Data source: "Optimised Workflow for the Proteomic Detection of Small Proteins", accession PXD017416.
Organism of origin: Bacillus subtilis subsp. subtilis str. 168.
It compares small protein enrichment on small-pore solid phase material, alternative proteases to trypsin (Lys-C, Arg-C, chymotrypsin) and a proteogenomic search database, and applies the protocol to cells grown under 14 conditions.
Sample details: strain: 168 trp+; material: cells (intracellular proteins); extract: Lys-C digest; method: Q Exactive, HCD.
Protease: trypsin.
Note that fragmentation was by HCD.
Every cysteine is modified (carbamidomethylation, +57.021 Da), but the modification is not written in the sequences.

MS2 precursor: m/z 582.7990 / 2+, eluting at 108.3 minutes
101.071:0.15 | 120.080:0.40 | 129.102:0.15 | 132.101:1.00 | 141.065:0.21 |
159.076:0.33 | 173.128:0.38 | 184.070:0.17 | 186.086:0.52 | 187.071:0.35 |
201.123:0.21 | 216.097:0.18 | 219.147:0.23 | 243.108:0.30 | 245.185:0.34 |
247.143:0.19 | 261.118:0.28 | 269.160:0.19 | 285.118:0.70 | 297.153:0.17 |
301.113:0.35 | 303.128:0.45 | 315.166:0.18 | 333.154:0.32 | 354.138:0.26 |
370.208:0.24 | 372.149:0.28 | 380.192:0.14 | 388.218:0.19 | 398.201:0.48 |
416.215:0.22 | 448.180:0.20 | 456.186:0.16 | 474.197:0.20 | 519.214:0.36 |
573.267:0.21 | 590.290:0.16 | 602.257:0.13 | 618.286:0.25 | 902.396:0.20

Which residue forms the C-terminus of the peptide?
L/I, that is, leucine or isoleucine.

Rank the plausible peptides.
#1 ADGQFVTGGSIL [99%]

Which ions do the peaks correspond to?
101.071 imm Q, 120.080 imm F, 132.101 y_1+, 159.076 a_2+, 187.071 b_2+, 216.097 a_3+, 245.185 y_2+, 301.113 internal DGQ, 303.128 internal TGGS, 315.166 internal VTGG, 333.154 internal GQF, 354.138 b_4-H2O+, 372.149 b_4+, 448.180 internal DGQF, 519.214 b_5+, 590.290 a_6+, 618.286 b_6+, 902.396 b_10-H2O+

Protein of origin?
Large ribosomal subunit protein bL27 (rpmA, P05657), residues 34 to 45.